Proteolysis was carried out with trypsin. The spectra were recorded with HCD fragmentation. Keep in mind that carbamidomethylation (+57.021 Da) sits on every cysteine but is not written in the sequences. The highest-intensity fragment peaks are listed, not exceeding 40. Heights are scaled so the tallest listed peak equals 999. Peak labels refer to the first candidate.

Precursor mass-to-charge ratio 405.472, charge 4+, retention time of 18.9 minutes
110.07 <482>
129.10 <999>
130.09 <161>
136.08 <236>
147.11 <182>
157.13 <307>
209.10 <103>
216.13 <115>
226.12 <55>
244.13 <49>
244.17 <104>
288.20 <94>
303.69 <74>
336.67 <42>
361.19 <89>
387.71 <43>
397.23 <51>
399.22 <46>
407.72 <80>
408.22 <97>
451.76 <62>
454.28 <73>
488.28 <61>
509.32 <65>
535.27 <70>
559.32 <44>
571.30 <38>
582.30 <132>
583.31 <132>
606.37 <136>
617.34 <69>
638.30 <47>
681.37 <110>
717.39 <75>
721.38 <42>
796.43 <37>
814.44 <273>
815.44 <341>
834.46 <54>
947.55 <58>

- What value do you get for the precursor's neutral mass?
  1617.859 Da, i.e. (m/z − 1.00728) × 4.

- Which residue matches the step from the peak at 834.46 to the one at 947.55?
  Measured gap 113.09 versus residue mass 113.08: a match to leucine or isoleucine (L/I).

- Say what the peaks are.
  147.11 y1+ +K
535.27 y5+
336.67 y6++ +H
387.71 y13++++
209.10 b2+ +AH
721.38 b6+
361.19 b6++
834.46 b7+ +L
947.55 b8+ +I
129.10 y1-H2O+
130.09 y1-NH3+
110.07 H immonium

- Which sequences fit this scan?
  AHIRQDLIHASTEK, 0.99